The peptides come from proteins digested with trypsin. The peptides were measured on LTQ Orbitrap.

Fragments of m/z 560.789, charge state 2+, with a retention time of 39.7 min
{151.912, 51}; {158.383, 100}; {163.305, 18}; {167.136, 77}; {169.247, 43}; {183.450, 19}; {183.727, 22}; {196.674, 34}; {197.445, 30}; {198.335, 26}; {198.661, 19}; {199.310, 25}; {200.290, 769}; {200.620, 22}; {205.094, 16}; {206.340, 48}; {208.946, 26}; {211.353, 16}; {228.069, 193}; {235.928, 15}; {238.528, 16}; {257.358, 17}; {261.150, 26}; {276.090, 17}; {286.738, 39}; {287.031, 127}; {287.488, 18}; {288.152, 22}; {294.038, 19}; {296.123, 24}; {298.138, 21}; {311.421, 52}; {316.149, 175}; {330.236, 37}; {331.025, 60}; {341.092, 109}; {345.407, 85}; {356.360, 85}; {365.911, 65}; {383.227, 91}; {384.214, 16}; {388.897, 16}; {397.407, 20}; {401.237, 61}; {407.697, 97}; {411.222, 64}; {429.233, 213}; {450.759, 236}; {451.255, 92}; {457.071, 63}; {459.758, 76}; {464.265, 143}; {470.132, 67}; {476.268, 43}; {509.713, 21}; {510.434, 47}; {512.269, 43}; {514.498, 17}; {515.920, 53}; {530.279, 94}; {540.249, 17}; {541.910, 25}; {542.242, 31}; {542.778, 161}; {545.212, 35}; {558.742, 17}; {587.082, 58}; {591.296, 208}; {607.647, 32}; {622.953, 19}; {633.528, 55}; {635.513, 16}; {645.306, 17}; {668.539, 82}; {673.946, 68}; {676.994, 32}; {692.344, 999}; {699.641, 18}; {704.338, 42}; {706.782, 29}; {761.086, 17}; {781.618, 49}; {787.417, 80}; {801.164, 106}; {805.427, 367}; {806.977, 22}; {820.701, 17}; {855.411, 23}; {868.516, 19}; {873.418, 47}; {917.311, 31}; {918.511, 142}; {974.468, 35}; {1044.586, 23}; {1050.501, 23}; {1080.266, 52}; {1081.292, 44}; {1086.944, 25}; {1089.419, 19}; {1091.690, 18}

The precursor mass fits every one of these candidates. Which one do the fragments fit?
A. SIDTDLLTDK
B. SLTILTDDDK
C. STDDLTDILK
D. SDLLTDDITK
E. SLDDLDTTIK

Best fit: D

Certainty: 0.99
Matched peaks: y6 at 692.34; y7 at 805.43; b4 at 429.23; y5 at 591.30; b3 at 316.15; y8 at 918.51; b5 at 530.28; y7-H2O at 787.42; y8++ at 459.76; b4-H2O at 411.22; a4 at 401.24; b8 at 873.42; b5-H2O at 512.27; y4 at 476.27; b9 at 974.47; b8-H2O at 855.41; a3 at 288.15; b3-H2O at 298.14; b6 at 645.31